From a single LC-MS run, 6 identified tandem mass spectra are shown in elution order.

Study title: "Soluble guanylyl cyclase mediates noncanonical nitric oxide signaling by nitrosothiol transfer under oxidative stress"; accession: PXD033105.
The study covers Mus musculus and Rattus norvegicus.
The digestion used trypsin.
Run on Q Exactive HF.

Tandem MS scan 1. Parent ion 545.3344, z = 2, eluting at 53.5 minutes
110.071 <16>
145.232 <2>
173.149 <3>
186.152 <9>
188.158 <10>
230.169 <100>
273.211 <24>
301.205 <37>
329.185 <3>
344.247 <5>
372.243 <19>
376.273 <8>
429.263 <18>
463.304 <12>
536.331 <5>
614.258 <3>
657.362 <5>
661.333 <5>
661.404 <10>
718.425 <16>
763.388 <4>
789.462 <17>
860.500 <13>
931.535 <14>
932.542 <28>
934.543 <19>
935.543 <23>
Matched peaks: 230.17 tag ion; 301.21 b1; 273.21 a1; 372.24 b2; 429.26 b3; 789.46 y6; 718.43 y5; 463.30 y2; 661.40 y4; 376.27 y1; 536.33 precursor-H2O²⁺; 344.25 a2
Candidate peptides: {"[TMT6plex]-AAGPTSK[TMT6plex]": "98%"}
Chemical formula: C42[13C]8H86N10[15N]2O14; Bond coverage: 5 of 6; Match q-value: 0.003

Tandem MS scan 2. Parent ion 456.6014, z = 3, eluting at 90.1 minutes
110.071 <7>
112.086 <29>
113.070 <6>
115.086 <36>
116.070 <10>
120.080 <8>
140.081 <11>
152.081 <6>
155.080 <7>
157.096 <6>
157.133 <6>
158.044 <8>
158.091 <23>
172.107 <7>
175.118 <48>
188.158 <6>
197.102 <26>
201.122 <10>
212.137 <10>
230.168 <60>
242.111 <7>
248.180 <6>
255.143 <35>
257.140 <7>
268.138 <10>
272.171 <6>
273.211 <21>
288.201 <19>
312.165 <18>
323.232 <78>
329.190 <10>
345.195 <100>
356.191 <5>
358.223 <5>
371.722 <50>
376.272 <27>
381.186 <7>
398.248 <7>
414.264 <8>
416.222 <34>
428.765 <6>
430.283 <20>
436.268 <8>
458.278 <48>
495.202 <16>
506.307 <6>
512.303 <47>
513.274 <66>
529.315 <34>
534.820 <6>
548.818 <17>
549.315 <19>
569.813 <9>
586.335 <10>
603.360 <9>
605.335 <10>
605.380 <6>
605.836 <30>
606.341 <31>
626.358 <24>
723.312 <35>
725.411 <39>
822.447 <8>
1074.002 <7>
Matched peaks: 345.20 b1; 513.27 y5; 230.17 tag ion; 371.72 b5²⁺; 458.28 b2; 175.12 y1; 512.30 y10²⁺; 725.41 b5-NH3; 255.14 y2-NH3; 416.22 y4; 529.32 b3; 112.09 immonium R-NH3; 626.36 y6; 158.09 y1-NH3; 430.28 a2; 549.32 b9²⁺ iso1; 312.17 y3-NH3; 548.82 b9²⁺; 329.19 y3; 586.34 b4; 822.45 y8-NH3; 257.14 y5²⁺; 398.25 internal LAGR; 155.08 internal GP; 242.11 internal PSG; 272.17 y2
Candidate peptides: {"[TMT6plex]-DLAGRLPSGPR": "99%"}
Chemical formula: C56[13C]4H103N18[15N]O17; Bond coverage: 10 of 10; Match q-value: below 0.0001

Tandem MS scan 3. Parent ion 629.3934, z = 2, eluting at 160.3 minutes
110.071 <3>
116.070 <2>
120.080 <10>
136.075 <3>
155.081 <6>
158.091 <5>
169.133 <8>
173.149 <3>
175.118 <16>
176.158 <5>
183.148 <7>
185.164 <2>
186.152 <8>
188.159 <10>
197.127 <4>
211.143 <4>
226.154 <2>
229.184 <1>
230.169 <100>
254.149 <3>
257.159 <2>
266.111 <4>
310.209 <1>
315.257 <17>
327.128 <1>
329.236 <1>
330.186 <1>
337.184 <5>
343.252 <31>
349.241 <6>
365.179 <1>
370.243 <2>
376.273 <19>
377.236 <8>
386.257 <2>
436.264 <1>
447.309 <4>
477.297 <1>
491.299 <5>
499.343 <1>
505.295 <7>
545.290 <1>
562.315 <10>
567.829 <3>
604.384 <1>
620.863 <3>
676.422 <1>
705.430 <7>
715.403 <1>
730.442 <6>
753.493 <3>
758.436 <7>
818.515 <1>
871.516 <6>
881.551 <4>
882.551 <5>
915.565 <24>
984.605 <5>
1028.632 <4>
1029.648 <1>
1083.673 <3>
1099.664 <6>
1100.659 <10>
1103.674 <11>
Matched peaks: 230.17 tag ion; 175.12 y1; 562.32 b3; 120.08 immonium F; 377.24 b1; 758.44 b5; 505.30 b2; 349.24 a1; 730.44 a5; 871.52 b6; 984.61 b7; 158.09 y1-NH3; 882.55 y8 iso1; 881.55 y8; 753.49 y7; 254.15 internal GPV; 1083.67 b8; 257.16 y2-NH3; 370.24 y3-NH3; 477.30 a2; 310.21 internal PVL; 545.29 b3-NH3
Candidate peptides: {"[TMT6plex]-FQGPVLLVR": "99%"}
Chemical formula: C57[13C]4H101N14[15N]O13; Bond coverage: 7 of 8; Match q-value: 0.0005

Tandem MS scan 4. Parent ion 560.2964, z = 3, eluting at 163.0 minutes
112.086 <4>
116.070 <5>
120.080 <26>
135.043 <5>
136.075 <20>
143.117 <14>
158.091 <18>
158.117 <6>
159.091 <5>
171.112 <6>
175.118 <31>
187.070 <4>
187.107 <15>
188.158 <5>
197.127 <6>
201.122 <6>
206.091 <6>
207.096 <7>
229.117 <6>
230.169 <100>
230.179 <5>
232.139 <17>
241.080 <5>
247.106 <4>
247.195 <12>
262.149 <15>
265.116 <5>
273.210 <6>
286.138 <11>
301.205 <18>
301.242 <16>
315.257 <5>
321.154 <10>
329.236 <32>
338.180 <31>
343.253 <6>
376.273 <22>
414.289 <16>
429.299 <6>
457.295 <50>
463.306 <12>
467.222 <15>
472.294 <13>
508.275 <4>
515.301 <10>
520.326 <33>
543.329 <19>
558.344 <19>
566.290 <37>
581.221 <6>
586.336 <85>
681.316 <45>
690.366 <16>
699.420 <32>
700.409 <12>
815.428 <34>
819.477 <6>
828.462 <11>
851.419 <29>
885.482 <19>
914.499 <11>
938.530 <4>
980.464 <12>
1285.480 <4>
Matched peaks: 230.17 tag ion; 586.34 b3; 457.30 b2; 681.32 y5; 566.29 y4; 329.24 b1; 699.42 b4; 338.18 y2; 175.12 y1; 851.42 y7; 136.08 immonium Y; 558.34 a3; 885.48 b6; 158.09 y1-NH3; 301.24 a1; 467.22 y3; 143.12 internal GL-CO; 980.46 y8; 286.14 internal GLD; 828.46 b5; 321.15 y2-NH3; 201.12 internal LD-CO; 429.30 a2; 229.12 internal LD; 171.11 internal GL; 112.09 immonium R-NH3; 187.07 internal EG
Candidate peptides: {"[TMT6plex]-VQELEGLDVEYR": "99%"}
Chemical formula: C71[13C]4H120N17[15N]O25; Bond coverage: 11 of 11; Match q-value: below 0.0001

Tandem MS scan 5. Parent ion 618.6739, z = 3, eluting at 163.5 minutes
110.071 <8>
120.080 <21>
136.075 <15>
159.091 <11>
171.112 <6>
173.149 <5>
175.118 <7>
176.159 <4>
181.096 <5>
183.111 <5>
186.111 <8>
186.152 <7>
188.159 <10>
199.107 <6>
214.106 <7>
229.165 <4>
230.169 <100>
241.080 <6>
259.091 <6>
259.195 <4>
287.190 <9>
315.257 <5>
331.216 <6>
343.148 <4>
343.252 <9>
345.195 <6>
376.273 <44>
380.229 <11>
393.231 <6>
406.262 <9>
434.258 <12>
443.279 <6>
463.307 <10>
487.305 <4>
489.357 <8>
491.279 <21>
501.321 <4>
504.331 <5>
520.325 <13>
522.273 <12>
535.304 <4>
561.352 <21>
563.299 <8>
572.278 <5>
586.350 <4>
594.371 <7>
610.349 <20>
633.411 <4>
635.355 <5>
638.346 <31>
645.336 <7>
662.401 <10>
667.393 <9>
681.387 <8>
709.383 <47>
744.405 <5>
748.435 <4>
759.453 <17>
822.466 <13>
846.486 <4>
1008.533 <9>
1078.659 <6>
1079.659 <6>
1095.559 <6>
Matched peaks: 230.17 tag ion; 709.38 b5; 376.27 y1; 638.35 b4; 491.28 b3; 120.08 immonium F; 561.35 y3; 610.35 a4; 759.45 y5; 822.47 b6; 434.26 b2; 380.23 y5²⁺; 662.40 y4; 1008.53 b8; 406.26 a2; 287.19 b1; 681.39 a5; 171.11 internal PT-CO; 1095.56 b9; 199.11 internal PT; 504.33 y2; 181.10 internal PT-H2O; 487.31 y2-NH3; 846.49 y6; 259.20 a1
Candidate peptides: {"[TMT6plex]-GFGFAIADSPTGQK[TMT6plex]": "99%"}
Chemical formula: C79[13C]8H134N18[15N]2O24; Bond coverage: 12 of 13; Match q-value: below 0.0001

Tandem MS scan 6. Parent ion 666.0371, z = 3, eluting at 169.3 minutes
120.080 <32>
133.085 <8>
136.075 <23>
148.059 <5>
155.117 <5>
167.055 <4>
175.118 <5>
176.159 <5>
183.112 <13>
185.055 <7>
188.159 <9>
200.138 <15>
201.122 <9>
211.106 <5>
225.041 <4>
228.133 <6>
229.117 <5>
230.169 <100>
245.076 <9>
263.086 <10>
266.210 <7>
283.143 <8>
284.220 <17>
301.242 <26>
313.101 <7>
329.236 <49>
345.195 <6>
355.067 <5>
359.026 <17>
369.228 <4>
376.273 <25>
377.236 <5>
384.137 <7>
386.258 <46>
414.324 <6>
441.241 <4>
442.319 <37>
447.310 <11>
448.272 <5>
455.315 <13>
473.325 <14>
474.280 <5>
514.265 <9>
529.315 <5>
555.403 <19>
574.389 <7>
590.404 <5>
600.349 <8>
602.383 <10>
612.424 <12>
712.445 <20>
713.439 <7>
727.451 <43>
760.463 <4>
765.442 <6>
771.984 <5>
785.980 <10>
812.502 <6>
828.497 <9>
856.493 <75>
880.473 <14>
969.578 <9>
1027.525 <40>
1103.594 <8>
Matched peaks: 230.17 tag ion; 856.49 b6; 329.24 b1; 727.45 b5; 1027.53 y6; 442.32 b2; 120.08 immonium F; 301.24 a1; 136.08 immonium Y; 712.45 b9²⁺; 555.40 b3; 880.47 internal PK[TMT6plex]FYD; 455.32 internal PK[TMT6plex]; 612.42 b4; 263.09 y2; 785.98 b10²⁺; 602.38 internal PK[TMT6plex]F; 514.27 y6²⁺; 828.50 a6; 969.58 b7; 245.08 y2-H2O; 765.44 internal PK[TMT6plex]FY; 414.32 a2; 148.06 y1
Candidate peptides: {"[TMT6plex]-VILGDELPK[TMT6plex]FYDE": "99%"}
Chemical formula: C88[13C]8H148N16[15N]2O27; Bond coverage: 11 of 12; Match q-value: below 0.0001